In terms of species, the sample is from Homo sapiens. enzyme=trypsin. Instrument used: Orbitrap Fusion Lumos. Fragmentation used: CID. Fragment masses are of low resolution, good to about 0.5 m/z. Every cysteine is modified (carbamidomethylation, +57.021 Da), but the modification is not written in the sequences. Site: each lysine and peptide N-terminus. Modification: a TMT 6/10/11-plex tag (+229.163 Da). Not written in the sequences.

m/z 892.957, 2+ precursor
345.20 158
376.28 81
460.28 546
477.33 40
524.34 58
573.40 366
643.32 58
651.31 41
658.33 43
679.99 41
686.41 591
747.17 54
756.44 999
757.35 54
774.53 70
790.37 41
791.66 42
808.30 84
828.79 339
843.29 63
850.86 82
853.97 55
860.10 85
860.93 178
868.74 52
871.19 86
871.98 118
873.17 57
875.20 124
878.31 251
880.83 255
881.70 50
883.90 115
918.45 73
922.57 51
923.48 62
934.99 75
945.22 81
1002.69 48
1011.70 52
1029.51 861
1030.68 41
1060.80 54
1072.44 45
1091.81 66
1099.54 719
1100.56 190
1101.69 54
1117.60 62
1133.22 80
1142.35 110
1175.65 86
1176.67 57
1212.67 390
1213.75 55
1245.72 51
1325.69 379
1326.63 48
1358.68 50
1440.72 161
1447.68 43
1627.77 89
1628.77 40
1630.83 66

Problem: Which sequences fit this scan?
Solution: DDILPMDLGTFYR
Posterior probability: 99%
Alternative assignments: none

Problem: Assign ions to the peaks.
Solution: 756.44 [y6], 1029.51 [b7], 1099.54 [y9], 686.41 [b4], 460.28 [b2], 1212.67 [y10], 1325.69 [y11], 573.40 [b3], 1100.56 [y9 iso1], 1440.72 [y12], 345.20 [b1], 883.90 [prec-H2O²⁺], 643.32 [y5], 1213.75 [y10 iso1], 757.35 [y6 iso1], 1326.63 [y11 iso1], 658.33 [a4], 1447.68 [b11], 1030.68 [b7 iso1]

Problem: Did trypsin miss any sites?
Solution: No missed cleavages.

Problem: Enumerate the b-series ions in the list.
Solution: b1, b2, b3, b4, b7 and b11.

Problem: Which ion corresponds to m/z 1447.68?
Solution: It is b11 at m/z 1447.68: the first 11 residues (DDILPMDLGTF), charge 1+.